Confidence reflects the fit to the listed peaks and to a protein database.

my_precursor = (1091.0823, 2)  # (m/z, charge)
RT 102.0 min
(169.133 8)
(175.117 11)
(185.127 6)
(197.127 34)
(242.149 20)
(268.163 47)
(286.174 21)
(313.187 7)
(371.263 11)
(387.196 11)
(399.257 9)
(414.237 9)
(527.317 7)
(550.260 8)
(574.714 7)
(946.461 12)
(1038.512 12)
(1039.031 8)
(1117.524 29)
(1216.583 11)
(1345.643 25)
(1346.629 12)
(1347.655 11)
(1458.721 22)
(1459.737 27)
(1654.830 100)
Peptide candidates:
1) LTALQPVIEVGNPLGEYPDR, 99%
Calculated mass: 2180.1477 Da
Precursor mass error: +1.1 ppm
Matched intensity: 86%
Bonds covered: 11 of 19
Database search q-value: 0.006
Residues the ladder does not order: L1-A3, P6-V7, G11-N12, P13-E16, P18-D19
Annotated peaks: 175.117 [y1+]; 387.196 [y3+]; 550.260 [y4+]; 946.461 [y8+]; 1117.524 [y10+]; 1216.583 [y11+]; 1345.643 [y12+]; 1458.721 [y13+]; 1654.830 [y15+]; 286.174 [b3+]; 399.257 [b4+]; 527.317 [b5+]; 197.127 [b2-H2O+]; 268.163 [b3-H2O+]; 371.263 [a4+]; 185.127 [int(AL)]; 242.149 [int(LQ)]; 313.187 [int(ALQ)]; 1459.737 [y13+ M+1]

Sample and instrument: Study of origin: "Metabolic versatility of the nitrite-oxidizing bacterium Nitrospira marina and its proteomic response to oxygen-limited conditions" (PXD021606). Taxon: Nitrospira marina Nb-295. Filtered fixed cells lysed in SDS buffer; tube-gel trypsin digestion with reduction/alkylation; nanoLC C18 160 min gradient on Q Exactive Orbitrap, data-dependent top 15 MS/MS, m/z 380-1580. Sample details: strain: Nb-295; material: cells. The peptides result from digestion with trypsin. Tandem mass spectra were obtained on Q Exactive.